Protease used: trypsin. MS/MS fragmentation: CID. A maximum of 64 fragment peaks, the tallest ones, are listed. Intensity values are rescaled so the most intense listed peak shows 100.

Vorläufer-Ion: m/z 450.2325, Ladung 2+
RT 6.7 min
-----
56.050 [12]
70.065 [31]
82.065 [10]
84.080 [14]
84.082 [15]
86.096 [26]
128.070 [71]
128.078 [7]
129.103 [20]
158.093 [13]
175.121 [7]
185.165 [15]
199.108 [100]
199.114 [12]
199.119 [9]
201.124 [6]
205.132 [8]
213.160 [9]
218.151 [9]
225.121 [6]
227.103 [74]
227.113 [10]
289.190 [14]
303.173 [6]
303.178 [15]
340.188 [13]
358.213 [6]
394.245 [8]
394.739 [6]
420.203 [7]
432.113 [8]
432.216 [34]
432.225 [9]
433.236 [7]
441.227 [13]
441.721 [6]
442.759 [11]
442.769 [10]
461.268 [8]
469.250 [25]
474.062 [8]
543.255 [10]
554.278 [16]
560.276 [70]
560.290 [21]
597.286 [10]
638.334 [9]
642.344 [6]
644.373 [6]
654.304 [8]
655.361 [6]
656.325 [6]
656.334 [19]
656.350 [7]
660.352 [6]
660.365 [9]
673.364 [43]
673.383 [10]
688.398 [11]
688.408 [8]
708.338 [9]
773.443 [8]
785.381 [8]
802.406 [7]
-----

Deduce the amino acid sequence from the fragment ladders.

The precursor ion (m/z 450.2325, charge 2+) has a neutral mass of 898.450 Da.

y ions read from the C-terminal end; the starting point is water plus a proton (19.018):
y1 175.121: +156.103 = R
y? 303.178: +128.057 = a gap that could be Q, or A + G
y? 432.216: +129.038 = E
y? 560.276: +128.060 = Q
y? 673.364: +113.088 = L/I
y? 802.406: +129.042 = E
Last y ion to MH+: 97.05 = a mass that would fit P

b series (read from the N-terminus; start 1.007, a proton):
b2 227.103: +226.096 = a gap that could be E + P
b3 340.188: +113.085 = L/I
b5 597.286: +257.098 = a gap that could be A + W, or C(+57.02) + P, or E + Q
b6 654.304: +57.018 = G
Remainder from the last b ion to MH+ minus water: 227.14 = a gap that could be A + R, or L/I + N, or Q + V

The complement of y 175.121 lies 71.04 from b 654.304: A

Partial sequence: (97.05 Da)ELQEGAR. I and L are not distinguished.

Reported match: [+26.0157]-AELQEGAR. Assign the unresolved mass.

Gap 97.05 -> [+26.0157]-A (97.053)
Whole peptide: calculated 898.451 Da, measured 898.450.

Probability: 90%
Identified fragments: 199.108 -> a2, 227.103 -> b2, 560.276 -> y5, 673.364 -> y6, 432.216 -> y4, 70.065 -> a1, 86.096 -> imm L/I, 656.334 -> y6-NH3, 303.178 -> y3, 340.188 -> b3, 441.227 -> precursor-H2O^2, 158.093 -> y1-NH3, 543.255 -> y5-NH3, 597.286 -> b5, 785.381 -> y7-NH3, 654.304 -> b6, 175.121 -> y1, 802.406 -> y7, 655.361 -> y6-H2O, 441.721 -> precursor-NH3^2